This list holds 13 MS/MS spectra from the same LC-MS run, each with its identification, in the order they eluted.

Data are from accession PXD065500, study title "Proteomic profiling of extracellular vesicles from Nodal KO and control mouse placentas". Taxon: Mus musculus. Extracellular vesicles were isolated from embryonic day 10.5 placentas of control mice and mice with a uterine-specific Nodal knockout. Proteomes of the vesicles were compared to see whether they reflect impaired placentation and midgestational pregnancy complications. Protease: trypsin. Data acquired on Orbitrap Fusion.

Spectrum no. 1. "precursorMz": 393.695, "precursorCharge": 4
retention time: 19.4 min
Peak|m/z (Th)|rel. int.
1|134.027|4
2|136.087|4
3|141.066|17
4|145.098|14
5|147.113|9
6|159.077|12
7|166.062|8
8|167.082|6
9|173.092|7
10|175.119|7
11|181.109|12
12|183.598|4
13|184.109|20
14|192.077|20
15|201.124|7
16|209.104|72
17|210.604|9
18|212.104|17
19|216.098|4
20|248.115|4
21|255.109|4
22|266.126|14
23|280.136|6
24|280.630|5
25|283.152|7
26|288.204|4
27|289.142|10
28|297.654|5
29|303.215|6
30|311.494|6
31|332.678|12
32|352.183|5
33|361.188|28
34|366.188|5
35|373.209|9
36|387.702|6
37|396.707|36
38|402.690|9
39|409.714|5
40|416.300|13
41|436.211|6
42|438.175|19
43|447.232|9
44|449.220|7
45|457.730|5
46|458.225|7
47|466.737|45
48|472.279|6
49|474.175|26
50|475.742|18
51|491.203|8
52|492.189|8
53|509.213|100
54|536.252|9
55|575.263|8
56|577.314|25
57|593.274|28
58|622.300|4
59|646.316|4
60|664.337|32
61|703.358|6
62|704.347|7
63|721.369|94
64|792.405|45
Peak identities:
y1 +K 147.113
y2 +R 303.215
y3 +L 416.300
y4 +C[+58.0055] 577.314
y5²⁺ +S 332.678
y6 +G 721.369
y6²⁺ 361.188
y7 +A 792.405
y7²⁺ 396.707
y8²⁺ +T 447.232
y9²⁺ +G 475.742
b2 +AH 209.104
b3 +G 266.126
b5 +QD 509.213
b5²⁺ 255.109
b6 +L 622.300
y6-H2O 703.358
y6-NH3 704.347
y6-H2O²⁺ 352.183
y7-H2O²⁺ 387.702
y9-H2O²⁺ 466.737
b3-H2O 248.115
b5-H2O 491.203
b5-NH3 492.189
a2 181.109
int. GT-H2O 141.066
int. TA-CO 145.098
int. GT 159.077
int. TA 173.092
int. AGS 216.098
int. HGQD 438.175
Top hit: AHGQDLGTAGSC[+58.0055]LRK [fairly confident, 90%]
Protein match: Collagen alpha-1(IV) chain (Col4a1, P02463); Residues: 1482-1496

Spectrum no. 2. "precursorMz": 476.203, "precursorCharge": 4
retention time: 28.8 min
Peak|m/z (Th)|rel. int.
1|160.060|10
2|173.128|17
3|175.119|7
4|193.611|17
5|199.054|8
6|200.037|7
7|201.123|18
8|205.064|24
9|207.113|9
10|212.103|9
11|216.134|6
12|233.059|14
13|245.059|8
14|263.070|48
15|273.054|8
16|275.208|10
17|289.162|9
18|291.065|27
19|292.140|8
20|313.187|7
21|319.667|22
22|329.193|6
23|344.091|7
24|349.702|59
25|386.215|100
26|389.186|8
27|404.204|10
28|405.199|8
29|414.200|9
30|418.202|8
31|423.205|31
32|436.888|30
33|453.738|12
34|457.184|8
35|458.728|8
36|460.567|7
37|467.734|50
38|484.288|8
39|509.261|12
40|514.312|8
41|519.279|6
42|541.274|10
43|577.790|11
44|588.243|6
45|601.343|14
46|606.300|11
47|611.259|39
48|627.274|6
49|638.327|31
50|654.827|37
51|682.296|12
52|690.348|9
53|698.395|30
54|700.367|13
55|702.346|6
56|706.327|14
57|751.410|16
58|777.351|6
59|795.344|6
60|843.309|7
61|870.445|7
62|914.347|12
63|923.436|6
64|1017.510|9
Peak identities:
y1 +R 175.119
y3 +GG 289.162
y4 +P 386.215
y4²⁺ 193.611
y5 +K 514.312
y6 +S 601.343
y7 +P 698.395
y7²⁺ 349.702
y9 +GD 870.445
y10 +F 1017.510
y10²⁺ 509.261
y11²⁺ +H 577.790
y12²⁺ +G 606.300
y13²⁺ +P 654.827
y13³⁺ 436.888
y14²⁺ +A 690.348
y14³⁺ 460.567
b2 +C[+58.0055]E 291.065
b2-H2O 273.054
b3-H2O 344.091
a2 263.070
int. AC[+58.0055]-CO 205.064
int. PGG 212.103
int. SK 216.134
int. AC[+58.0055] 233.059
int. PGH 292.140
int. PSK 313.187
int. HFGD 457.184
int. PGHFGD 611.259
Top hit: C[+58.0055]EAC[+58.0055]APGHFGDPSKPGGR [fairly confident, 90%]
Protein match: Laminin subunit beta-2 (Lamb2, Q61292); Residues: 966-983
Likely interfering peptide: TVLPPDGPR (2+, m/z 476.27): b2 201.123, y3 329.193, y5 541.274, y6 638.327, y7 751.410

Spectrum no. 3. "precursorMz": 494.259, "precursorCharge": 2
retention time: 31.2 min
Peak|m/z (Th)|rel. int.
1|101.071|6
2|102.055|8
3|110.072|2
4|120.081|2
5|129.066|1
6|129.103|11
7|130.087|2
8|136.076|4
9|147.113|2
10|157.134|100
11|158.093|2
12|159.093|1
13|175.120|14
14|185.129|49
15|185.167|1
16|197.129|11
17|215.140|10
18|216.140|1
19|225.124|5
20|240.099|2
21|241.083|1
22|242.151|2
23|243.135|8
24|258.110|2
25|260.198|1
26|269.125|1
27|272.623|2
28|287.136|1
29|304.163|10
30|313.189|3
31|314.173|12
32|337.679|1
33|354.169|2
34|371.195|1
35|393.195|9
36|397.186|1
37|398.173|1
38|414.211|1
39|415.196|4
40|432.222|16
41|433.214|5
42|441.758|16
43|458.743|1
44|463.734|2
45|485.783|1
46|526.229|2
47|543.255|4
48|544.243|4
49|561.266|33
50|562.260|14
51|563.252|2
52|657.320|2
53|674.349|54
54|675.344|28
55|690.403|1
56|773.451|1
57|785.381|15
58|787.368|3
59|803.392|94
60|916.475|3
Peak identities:
y1 +R 175.120
y2 +E 304.163
y3 +Q 432.222
y4 +E 561.266
y5 +L 674.349
y5²⁺ 337.679
y6 +E 803.392
y7 +L 916.475
y7²⁺ 458.743
b2 +AL 185.129
b3 +E 314.173
y1-NH3 158.093
y2-NH3 287.136
y3-H2O 414.211
y3-NH3 415.196
y4-H2O 543.255
y4-NH3 544.243
y4-NH3²⁺ 272.623
y5-NH3 657.320
y6-H2O 785.381
y6-H2O²⁺ 393.195
a2 157.134
int. LE-CO 215.140
int. LE-H2O 225.124
int. EQ-H2O 240.099
int. LE 243.135
int. EQ 258.110
int. LEQ 371.195
Imm-Q 101.071
Imm-E 102.055
int. LE-CO 13C 216.140
y4 13C 562.260
y5 13C 675.344
Top hit: ALELEQER [confident, 98%]
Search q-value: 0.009

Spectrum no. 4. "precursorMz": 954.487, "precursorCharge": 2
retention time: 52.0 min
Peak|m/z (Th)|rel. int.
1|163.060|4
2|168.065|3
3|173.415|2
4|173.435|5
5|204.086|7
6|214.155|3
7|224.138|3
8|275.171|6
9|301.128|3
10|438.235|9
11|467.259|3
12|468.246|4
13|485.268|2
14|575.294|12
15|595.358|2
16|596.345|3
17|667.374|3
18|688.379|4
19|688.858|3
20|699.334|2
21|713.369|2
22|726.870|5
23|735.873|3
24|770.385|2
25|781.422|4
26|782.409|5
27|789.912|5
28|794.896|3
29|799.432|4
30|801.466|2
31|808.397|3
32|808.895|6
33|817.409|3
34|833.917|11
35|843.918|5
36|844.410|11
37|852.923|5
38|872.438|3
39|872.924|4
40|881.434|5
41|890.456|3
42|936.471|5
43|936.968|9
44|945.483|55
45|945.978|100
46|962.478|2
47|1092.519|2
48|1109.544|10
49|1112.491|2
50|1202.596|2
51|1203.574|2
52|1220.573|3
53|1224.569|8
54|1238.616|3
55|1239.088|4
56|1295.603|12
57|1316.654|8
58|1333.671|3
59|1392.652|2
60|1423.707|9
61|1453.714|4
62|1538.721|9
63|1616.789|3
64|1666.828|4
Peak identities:
y3 +AGK 275.171
y4 +Y 438.235
y5 +H 575.294
y6 +I 688.379
y7 +I 801.466
y8 +C[+58.0055] 962.478
y9 +F 1109.544
y10 +D 1224.569
y11 +A 1295.603
y12 +K 1423.707
y13 +D 1538.721
y14 +K 1666.828
y14²⁺ 833.917
y15²⁺ +L 890.456
b4 485.268
b7 +KAD 799.432
b11 1333.671
b12²⁺ +H 735.873
b13²⁺ +Y 817.409
b14²⁺ +A 852.923
b15²⁺ +G 881.434
y9-NH3 1092.519
b2-H2O 224.138
b4-H2O 467.259
b4-NH3 468.246
b5-H2O 595.358
b5-NH3 596.345
b6-NH3 667.374
b7-H2O 781.422
b7-NH3 782.409
b10-H2O 1202.596
b10-NH3 1203.574
b11-NH3 1316.654
b12-NH3 1453.714
b12-H2O²⁺ 726.870
b13-NH3 1616.789
b13-H2O²⁺ 808.397
b13-NH3²⁺ 808.895
b14-H2O²⁺ 843.918
b14-NH3²⁺ 844.410
b15-H2O²⁺ 872.438
b15-NH3²⁺ 872.924
a2 214.155
prec-H2O²⁺ 945.483
prec-NH3²⁺ 945.978
int. HY 301.128
Top hit: QLKDKADFC[+58.0055]IIHYAGK [fairly confident, 90%]

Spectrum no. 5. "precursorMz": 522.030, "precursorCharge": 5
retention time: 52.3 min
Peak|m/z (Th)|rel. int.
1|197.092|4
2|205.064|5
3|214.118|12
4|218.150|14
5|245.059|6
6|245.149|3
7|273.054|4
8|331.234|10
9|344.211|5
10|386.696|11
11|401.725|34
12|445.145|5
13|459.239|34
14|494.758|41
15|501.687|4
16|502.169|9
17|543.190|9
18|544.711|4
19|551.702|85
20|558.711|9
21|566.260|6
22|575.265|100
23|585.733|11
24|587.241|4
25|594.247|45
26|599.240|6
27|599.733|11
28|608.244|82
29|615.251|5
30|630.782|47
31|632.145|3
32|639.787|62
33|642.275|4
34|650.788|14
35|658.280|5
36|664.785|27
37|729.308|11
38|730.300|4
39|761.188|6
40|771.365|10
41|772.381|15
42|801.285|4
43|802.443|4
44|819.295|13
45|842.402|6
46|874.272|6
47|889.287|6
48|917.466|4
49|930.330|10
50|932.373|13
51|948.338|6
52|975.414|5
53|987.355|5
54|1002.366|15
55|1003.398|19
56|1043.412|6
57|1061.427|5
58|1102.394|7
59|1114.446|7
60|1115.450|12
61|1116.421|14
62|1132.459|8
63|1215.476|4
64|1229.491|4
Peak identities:
y2 +AK 218.150
y3 +L 331.234
y6²⁺ +RAE 344.211
y7 +D 802.443
y7²⁺ 401.725
y8 +D 917.466
y8²⁺ 459.239
y9²⁺ +A 494.758
y10²⁺ +C[+58.0055] 575.265
y11²⁺ +E 639.787
b2 +VN 214.118
b9 1102.394
b9²⁺ 551.702
b10 +L 1215.476
b10²⁺ 608.244
b11²⁺ +L 664.785
b12²⁺ +E 729.308
y10-H2O²⁺ 566.260
y11-H2O²⁺ 630.782
b2-NH3 197.092
b5-NH3 615.251
b9-NH3²⁺ 543.190
b10-H2O²⁺ 599.240
b10-NH3²⁺ 599.733
Top hit: VNKEC[+58.0055]C[+58.0055]HGDLLEC[+58.0055]ADDRAELAK [fairly confident, 90%]
Protein match: Albumin (Alb, P07724); Residues: 265-286

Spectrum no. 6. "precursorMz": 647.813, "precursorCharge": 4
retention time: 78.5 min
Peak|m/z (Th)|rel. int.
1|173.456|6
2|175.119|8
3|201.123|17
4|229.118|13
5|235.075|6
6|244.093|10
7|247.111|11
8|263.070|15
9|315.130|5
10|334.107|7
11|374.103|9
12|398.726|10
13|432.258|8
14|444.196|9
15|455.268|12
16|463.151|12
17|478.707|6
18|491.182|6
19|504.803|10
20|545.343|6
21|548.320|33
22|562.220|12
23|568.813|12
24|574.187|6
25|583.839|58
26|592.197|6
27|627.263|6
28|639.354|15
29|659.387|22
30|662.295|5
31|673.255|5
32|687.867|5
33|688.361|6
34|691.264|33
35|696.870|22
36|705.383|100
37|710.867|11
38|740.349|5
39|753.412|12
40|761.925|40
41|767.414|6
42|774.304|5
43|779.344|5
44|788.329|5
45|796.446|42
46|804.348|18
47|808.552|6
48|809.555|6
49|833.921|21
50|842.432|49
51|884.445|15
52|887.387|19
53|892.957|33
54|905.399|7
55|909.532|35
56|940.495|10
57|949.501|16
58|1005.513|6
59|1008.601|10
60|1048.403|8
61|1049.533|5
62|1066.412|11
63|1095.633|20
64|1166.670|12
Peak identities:
y1 +R 175.119
y3 +KE 432.258
y4 +L 545.343
y5 +N 659.387
y6 +H 796.446
y6²⁺ 398.726
y7 +L 909.532
y7²⁺ 455.268
y8 +V 1008.601
y8²⁺ 504.803
y9 +S 1095.633
y9²⁺ 548.320
y10 +A 1166.670
y10²⁺ 583.839
y12²⁺ +NE 705.383
y13²⁺ +L 761.925
y14²⁺ +C[+58.0055] 842.432
y15²⁺ +T 892.957
y16²⁺ +L 949.501
y18²⁺ +AE 1049.533
b2 +VE 229.118
b4 +DM[+15.9949] 491.182
b5 +A 562.220
b6 +E 691.264
b7 +L 804.348
b8 +T 905.399
b9 +C[+58.0055] 1066.412
y11-H2O²⁺ 639.354
y12-NH3²⁺ 696.870
y13-NH3²⁺ 753.412
y14-NH3²⁺ 833.921
y15-NH3²⁺ 884.445
y16-H2O²⁺ 940.495
y17-NH3²⁺ 1005.513
b6-CH4SO 627.263
b6-H2O 673.255
b7-CH4SO 740.349
b8-H2O 887.387
b9-H2O 1048.403
a2 201.123
int. DM[+15.9949]-CO 235.075
int. NE 244.093
int. DM[+15.9949] 263.070
int. NEA 315.130
int. DM[+15.9949]A 334.107
int. EDM[+15.9949]A 463.151
Top hit: VEDM[+15.9949]AELTC[+58.0055]LNEASVLHNLKER [fairly confident, 90%]
Protein match: Myosin-9 (Myh9, Q8VDD5); Residues: 83-104

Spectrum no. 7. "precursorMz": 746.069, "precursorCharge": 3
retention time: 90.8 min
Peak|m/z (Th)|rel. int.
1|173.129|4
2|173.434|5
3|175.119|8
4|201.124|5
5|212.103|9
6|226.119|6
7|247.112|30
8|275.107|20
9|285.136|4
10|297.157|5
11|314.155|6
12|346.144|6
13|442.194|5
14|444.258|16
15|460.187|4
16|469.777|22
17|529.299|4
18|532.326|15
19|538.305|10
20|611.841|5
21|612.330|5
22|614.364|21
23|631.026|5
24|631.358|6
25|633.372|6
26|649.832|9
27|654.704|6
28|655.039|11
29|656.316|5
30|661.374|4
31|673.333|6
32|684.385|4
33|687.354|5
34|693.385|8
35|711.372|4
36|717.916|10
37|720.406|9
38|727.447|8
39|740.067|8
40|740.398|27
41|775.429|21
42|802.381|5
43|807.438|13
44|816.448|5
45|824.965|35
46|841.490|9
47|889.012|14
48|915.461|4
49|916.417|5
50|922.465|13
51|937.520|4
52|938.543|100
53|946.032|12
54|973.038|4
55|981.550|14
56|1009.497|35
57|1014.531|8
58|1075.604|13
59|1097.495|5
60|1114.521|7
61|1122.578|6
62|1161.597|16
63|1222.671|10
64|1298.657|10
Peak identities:
y1 +R 175.119
y4 +PAT 444.258
y6 +GL 614.364
y7 +I 727.447
y8 +N 841.490
y9 +P 938.543
y9²⁺ 469.777
y10 +H 1075.604
y10²⁺ 538.305
y11 +F 1222.671
y11²⁺ 611.841
y12²⁺ +V 661.374
y13²⁺ +L 717.916
y14²⁺ +D 775.429
y15²⁺ +V 824.965
y16²⁺ +K 889.012
y17²⁺ +N 946.032
y17³⁺ 631.026
y18²⁺ +A 981.550
y18³⁺ 654.704
b2 +C[+58.0055]L 275.107
b3 +A 346.144
b4 +N 460.187
b6 +KV 687.354
b7 +D 802.381
b8 +L 915.461
b9 +V 1014.531
b10 +F 1161.597
b11 +H 1298.657
b11²⁺ 649.832
y10-H2O²⁺ 529.299
y15-NH3²⁺ 816.448
y17-NH3²⁺ 937.520
y18-NH3²⁺ 973.038
a2 247.112
prec-H2O³⁺ 740.067
prec-NH3³⁺ 740.398
int. PN 212.103
int. FH 285.136
y17³⁺ 13C 631.358
y18³⁺ 13C 655.039
Top hit: C[+58.0055]LANKVDLVFHPNIGLPATR [fairly confident, 90%]
Protein match: Alpha-2-macroglobulin-P (A2m, Q6GQT1); Residues: 569-588

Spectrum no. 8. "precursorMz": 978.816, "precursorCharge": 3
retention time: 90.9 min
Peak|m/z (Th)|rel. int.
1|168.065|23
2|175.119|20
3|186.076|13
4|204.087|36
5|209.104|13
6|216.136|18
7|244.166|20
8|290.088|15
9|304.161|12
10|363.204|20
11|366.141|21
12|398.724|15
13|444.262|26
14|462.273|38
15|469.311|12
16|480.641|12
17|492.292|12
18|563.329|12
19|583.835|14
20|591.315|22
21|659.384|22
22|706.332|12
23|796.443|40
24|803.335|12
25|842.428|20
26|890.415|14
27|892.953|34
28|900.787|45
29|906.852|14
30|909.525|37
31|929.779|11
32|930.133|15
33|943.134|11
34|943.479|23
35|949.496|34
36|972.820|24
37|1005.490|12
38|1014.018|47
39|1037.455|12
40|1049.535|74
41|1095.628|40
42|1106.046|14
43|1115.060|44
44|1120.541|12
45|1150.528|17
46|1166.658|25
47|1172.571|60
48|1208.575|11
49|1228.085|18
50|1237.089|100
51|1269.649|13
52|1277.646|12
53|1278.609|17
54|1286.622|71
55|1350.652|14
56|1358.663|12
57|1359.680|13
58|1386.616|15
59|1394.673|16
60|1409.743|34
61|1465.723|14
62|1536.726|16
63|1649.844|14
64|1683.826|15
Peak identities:
y1 +R 175.119
y2 +E 304.161
y5 +NLK 659.384
y6 +H 796.443
y6²⁺ 398.724
y7 +L 909.525
y9 +SV 1095.628
y10 +A 1166.658
y10²⁺ 583.835
y12 +NE 1409.743
y14²⁺ +C[+58.0055]L 842.428
y15²⁺ +T 892.953
y16²⁺ +L 949.496
y17²⁺ +E 1014.018
y18²⁺ +A 1049.535
y19²⁺ +M 1115.060
y20²⁺ +D 1172.571
y21²⁺ +E 1237.089
y22²⁺ +V 1286.622
y23³⁺ +K 900.787
b3 +FSK 363.204
b4 +V 462.273
b5 +E 591.315
b6 +D 706.332
b9 +MAE 1037.455
y17-NH3²⁺ 1005.490
y19-H2O²⁺ 1106.046
y21-H2O²⁺ 1228.085
b4-H2O 444.262
b8-H2O 890.415
prec-H2O³⁺ 972.820
int. SK 216.136
Top hit: FSKVEDMAELTC[+58.0055]LNEASVLHNLKER [fairly confident, 90%]
Protein match: Myosin-9 (Myh9, Q8VDD5); Residues: 80-104

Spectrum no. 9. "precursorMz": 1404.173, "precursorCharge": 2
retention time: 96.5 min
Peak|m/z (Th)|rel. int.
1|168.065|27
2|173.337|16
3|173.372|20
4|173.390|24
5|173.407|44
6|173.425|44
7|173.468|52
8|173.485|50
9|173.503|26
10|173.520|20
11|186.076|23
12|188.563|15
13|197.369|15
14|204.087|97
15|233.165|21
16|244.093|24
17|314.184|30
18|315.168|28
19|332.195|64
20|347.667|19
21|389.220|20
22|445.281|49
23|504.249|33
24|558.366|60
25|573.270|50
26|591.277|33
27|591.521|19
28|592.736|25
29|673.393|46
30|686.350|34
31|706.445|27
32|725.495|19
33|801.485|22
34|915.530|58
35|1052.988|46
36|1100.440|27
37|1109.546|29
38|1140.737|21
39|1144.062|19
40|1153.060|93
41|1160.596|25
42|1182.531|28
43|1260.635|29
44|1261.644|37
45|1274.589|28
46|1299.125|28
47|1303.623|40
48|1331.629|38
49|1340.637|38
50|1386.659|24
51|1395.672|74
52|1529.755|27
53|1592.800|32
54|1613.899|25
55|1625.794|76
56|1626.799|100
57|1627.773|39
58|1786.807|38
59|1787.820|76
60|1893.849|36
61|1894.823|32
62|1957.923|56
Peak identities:
y3 +QGK 332.195
y4 +I 445.281
y5 +L 558.366
y6 +D 673.393
y7 +K 801.485
y8 +N 915.530
y11 +TED 1260.635
y14 +PHM 1625.794
y15 +C[+58.0055] 1786.807
b3 +FIQ 389.220
b4 +D 504.249
b5 +S 591.277
b10 1182.531
y3-H2O 314.184
y3-NH3 315.168
y20-NH3²⁺ 1144.062
b5-H2O 573.270
b6-H2O 686.350
a2 233.165
prec-NH3²⁺ 1395.672
y11 13C 1261.644
y14 13C 1626.799
y15 13C 1787.820
Top hit: FIQDSIFGLC[+58.0055]PHMTEDNKDLIQGK [fairly confident, 90%]
Protein match: Protein disulfide-isomerase A3 (Pdia3, P27773); Residues: 235-258

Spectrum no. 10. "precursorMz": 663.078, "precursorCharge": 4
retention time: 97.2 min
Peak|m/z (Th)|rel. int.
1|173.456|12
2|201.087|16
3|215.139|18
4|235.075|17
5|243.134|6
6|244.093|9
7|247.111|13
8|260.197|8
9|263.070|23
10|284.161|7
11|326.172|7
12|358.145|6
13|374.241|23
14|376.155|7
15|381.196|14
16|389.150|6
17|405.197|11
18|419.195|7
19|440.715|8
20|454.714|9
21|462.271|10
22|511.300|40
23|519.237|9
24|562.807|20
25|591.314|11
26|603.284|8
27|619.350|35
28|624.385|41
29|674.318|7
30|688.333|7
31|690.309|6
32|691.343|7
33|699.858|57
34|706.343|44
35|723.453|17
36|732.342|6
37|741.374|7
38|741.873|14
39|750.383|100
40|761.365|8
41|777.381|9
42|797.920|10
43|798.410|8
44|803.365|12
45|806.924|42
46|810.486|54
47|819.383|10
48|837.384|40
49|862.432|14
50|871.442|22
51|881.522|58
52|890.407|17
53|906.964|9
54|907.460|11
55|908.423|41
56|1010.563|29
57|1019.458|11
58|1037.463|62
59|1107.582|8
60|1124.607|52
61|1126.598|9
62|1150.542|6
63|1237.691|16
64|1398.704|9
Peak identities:
y2 +LK 260.197
y3 +N 374.241
y4 +H 511.300
y5 +L 624.385
y6 +V 723.453
y7 +S 810.486
y8 +A 881.522
y9 +E 1010.563
y10 +N 1124.607
y10²⁺ 562.807
y11 +L 1237.691
y11²⁺ 619.350
y12 +C[+58.0055] 1398.704
y12²⁺ 699.858
y13²⁺ +T 750.383
y14²⁺ +L 806.924
y15²⁺ +E 871.442
y16²⁺ +A 906.964
b4 462.271
b5 +E 591.314
b6 +D 706.343
b7 +M 837.384
b7²⁺ 419.195
b8 +A 908.423
b8²⁺ 454.714
b9 +E 1037.463
b9²⁺ 519.237
b10 +L 1150.542
y10-NH3 1107.582
y12-NH3²⁺ 691.343
y13-H2O²⁺ 741.374
y13-NH3²⁺ 741.873
y14-H2O²⁺ 797.920
y14-NH3²⁺ 798.410
y15-H2O²⁺ 862.432
b6-H2O 688.333
b8-H2O 890.407
b9-H2O 1019.458
int. AE 201.087
int. LT 215.139
int. TC[+58.0055]-CO 235.075
int. EL 243.134
int. NE 244.093
int. TC[+58.0055] 263.070
int. LTC[+58.0055]-H2O 358.145
int. LTC[+58.0055] 376.155
int. C[+58.0055]LN 389.150
y16²⁺ 13C 907.460
Top hit: FSKVEDMAELTC[+58.0055]LNEASVLHNLK [fairly confident, 90%]

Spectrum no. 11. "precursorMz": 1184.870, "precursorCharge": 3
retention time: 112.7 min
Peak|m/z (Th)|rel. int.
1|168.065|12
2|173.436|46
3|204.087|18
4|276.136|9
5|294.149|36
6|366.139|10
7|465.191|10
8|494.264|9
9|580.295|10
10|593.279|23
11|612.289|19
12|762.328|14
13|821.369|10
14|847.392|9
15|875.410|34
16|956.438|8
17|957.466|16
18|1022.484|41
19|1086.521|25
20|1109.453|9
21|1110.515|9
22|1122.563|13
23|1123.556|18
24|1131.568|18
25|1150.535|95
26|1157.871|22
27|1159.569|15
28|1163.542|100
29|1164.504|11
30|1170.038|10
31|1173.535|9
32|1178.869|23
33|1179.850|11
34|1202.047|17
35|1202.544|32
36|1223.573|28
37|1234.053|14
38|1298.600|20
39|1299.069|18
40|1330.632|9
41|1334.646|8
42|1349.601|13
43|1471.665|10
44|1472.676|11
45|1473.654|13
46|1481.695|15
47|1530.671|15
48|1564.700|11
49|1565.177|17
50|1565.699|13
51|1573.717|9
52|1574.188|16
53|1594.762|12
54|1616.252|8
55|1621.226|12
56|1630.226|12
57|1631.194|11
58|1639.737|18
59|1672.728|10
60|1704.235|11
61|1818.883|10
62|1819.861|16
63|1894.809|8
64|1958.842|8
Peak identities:
y2 +M[+15.9949]K 294.149
y4 +SI 494.264
y8 957.466
y9 +E 1086.521
y10 +H 1223.573
y10²⁺ 612.289
y14²⁺ 821.369
y17 +GME 1958.842
y21²⁺ 1202.047
b3 +FRC[+58.0055] 465.191
b6 +PEA 762.328
b7 +L 875.410
b8 +F 1022.484
b9 +Q 1150.535
b11 +PS 1334.646
b12 +F 1481.695
b13 +L 1594.762
b16²⁺ +GME 956.438
b21²⁺ 1234.053
b22²⁺ +E 1298.600
b27²⁺ 1573.717
b28²⁺ +I 1630.226
y2-H2O 276.136
y10-CH4SO 1159.569
y10-CH4SO²⁺ 580.295
y21-CH4SO²⁺ 1170.038
y23-H2O²⁺ 1330.632
y28-H2O²⁺ 1616.252
b27-H2O²⁺ 1564.700
b27-NH3²⁺ 1565.177
b28-H2O²⁺ 1621.226
prec-CH4SO³⁺ 1163.542
prec-H2O³⁺ 1178.869
y21²⁺ 13C 1202.544
b27-NH3²⁺ 13C 1565.699
Top hit: FRC[+58.0055]PEALFQPSFLGMESC[+58.0055]GIHETTFNSIM[+15.9949]K [fairly confident, 90%]

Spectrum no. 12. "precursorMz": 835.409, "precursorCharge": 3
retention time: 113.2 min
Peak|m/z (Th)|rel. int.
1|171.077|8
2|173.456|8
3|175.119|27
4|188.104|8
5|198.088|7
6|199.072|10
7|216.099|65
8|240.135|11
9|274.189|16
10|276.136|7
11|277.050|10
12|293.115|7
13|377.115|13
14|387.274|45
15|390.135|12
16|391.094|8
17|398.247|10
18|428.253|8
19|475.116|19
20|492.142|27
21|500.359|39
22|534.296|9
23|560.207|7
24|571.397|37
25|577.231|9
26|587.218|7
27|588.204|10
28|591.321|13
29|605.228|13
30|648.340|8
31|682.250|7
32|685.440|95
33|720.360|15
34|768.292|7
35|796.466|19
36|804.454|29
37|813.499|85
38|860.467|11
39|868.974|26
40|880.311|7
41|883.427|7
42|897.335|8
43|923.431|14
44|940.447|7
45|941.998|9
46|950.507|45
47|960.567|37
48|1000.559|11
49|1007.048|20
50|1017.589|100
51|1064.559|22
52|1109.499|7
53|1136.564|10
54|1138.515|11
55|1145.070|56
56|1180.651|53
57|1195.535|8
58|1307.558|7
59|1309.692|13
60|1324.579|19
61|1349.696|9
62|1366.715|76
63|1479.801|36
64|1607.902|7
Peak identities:
y1 +R 175.119
y2 +V 274.189
y3 +L 387.274
y4 +I 500.359
y5 +A 571.397
y6 +N 685.440
y7 +Q 813.499
y8 +F 960.567
y9 +G 1017.589
y10 +Y 1180.651
y11 +E 1309.692
y12 +G 1366.715
y13 +L 1479.801
y14 +K 1607.902
y14²⁺ 804.454
y15²⁺ +E 868.974
y16²⁺ +Y 950.507
y17²⁺ +L 1007.048
y18²⁺ +D 1064.559
y19²⁺ +C[+58.0055] 1145.070
b2 +TN 216.099
b3 +C[+58.0055] 377.115
b4 +D 492.142
b5 +L 605.228
b6 +Y 768.292
b7 +E 897.335
b9 +KL 1138.515
b10 +G 1195.535
b11 +E 1324.579
y7-NH3 796.466
y9-NH3 1000.559
y12-NH3 1349.696
y15-NH3²⁺ 860.467
y16-NH3²⁺ 941.998
y19-NH3²⁺ 1136.564
b2-H2O 198.088
b2-NH3 199.072
b4-NH3 475.116
b5-H2O 587.218
b5-NH3 588.204
b7-NH3 880.311
b11-NH3 1307.558
a2 188.104
a5 577.231
int. FQ 276.136
int. C[+58.0055]D 277.050
int. YE 293.115
int. C[+58.0055]DL 390.135
int. NC[+58.0055]D 391.094
int. EKLG 428.253
int. LYEK 534.296
Top hit: TNC[+58.0055]DLYEKLGEYGFQNAILVR [fairly confident, 90%]
Protein match: Albumin (Alb, P07724); Residues: 414-434

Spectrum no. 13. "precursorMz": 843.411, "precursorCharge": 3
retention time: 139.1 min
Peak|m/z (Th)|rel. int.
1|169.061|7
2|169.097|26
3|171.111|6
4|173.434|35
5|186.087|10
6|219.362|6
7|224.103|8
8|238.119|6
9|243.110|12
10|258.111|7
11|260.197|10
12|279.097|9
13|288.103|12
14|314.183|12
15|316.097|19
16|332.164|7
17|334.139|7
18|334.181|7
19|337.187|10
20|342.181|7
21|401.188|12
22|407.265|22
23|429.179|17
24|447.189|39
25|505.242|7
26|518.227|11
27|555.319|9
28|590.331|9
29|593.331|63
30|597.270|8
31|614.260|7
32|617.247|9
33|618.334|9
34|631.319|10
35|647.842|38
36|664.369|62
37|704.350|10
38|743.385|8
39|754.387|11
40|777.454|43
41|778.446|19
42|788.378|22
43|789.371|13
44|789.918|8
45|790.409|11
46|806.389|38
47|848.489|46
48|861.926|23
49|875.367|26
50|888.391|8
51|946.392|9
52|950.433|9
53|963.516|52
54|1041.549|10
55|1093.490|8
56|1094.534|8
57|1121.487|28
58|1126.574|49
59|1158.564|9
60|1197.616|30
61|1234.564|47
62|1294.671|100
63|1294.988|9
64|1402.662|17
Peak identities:
y2 +IK 260.197
y3 +F 407.265
y5 +GE 593.331
y6 +A 664.369
y7 +L 777.454
y8 +A 848.489
y9 +D 963.516
y10 +Y 1126.574
y11 +A 1197.616
y12 +P 1294.671
y12²⁺ 647.842
y16²⁺ 861.926
b2 +GQ 186.087
b3 +G 243.110
b4 +V 342.181
b5 +Y 505.242
b6 +L 618.334
b8 +GM 806.389
b11 +PGC[+58.0055] 1121.487
b12 +L 1234.564
b14 +PA 1402.662
b2-NH3 169.061
b8-H2O 788.378
b8-NH3 789.371
a4 314.183
a6 590.331
a11 1093.490
int. PA 169.097
int. LG 171.111
int. AGE 258.111
int. YD 279.097
int. PGC[+58.0055] 316.097
int. PAY 332.164
int. GEF 334.139
int. YLG 334.181
int. PGC[+58.0055]L 429.179
int. PAYD 447.189
int. PAYDA 518.227
int. PGC[+58.0055]LPA 597.270
int. PAYDAL 631.319
y7 13C 778.446
Top hit: GQGVYLGMPGC[+58.0055]LPAYDALAGEFIK [fairly confident, 90%]
Protein match: Endoplasmic reticulum resident protein 29 (Erp29, P57759); Residues: 149-172